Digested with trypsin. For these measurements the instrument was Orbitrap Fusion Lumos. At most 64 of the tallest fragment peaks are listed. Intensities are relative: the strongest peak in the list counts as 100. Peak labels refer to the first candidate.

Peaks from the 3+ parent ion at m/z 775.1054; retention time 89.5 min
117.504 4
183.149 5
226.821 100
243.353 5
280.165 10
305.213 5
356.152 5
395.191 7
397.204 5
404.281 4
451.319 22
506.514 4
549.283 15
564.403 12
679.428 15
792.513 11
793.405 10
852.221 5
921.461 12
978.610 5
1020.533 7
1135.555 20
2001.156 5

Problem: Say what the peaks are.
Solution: tag ion (305.213), y1 (451.319), b2 (549.283), y2 (564.403), y3 (679.428), y4 (792.513), b4 (793.405), b6 (921.461), y6 (978.610), b7 (1020.533), b8 (1135.555)

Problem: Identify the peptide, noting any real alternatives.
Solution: [TMTpro]-DEPFAGVDPISVIDIK[TMTpro] (prob. 0.99)

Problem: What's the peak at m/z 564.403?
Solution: Ion y2 is the peak at m/z 564.403: the last 2 residues (IK), charge 1+.